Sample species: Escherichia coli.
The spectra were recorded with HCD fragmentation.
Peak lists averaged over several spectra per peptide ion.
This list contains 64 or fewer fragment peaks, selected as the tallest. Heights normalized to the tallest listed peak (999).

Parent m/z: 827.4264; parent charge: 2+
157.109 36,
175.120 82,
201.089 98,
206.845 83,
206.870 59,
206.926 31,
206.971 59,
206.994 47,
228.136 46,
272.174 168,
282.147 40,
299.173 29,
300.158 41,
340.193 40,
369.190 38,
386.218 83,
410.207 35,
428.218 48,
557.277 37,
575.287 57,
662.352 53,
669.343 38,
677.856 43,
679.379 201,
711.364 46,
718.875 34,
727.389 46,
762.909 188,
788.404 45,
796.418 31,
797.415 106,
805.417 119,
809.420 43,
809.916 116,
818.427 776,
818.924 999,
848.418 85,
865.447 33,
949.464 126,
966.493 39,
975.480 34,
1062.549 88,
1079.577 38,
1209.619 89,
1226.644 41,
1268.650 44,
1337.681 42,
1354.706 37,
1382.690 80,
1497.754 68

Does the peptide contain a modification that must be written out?
No, there is none to report.

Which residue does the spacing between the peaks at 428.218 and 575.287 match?
The two peaks differ by 147.069; this matches phenylalanine (F), residue mass 147.068.

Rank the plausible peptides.
EAVQFLTGEHRNPR
Chance of being right: 99%
Runners-up: nothing close

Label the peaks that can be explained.
157.109 → y1-H2O
175.120 → y1
201.089 → b2
228.136 → internal-VQ
272.174 → y2
282.147 → b3-H2O
299.173 → internal-AVQ
300.158 → b3
369.190 → y3-NH3
386.218 → y3
410.207 → b4-H2O
428.218 → b4
557.277 → b5-H2O
575.287 → b5
662.352 → y5-NH3
669.343 → y11-NH3^2+
677.856 → y11^2+
679.379 → y5
718.875 → y12-NH3^2+
727.389 → y12^2+
762.909 → y13^2+
818.427 → precursor-H2O^2+
818.924 → precursor-NH3^2+
848.418 → y7-NH3
865.447 → y7
949.464 → y8-NH3
966.493 → y8
975.480 → b9
1062.549 → y9-NH3
1079.577 → y9
1209.619 → y10-NH3
1226.644 → y10
1268.650 → b11
1337.681 → y11-NH3
1354.706 → y11
1382.690 → b12

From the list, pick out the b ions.
b2, b3, b4, b5, b9, b11 and b12.

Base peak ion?
At m/z 818.924: precursor-NH3^2+, corresponding to the whole peptide after loss of ammonia.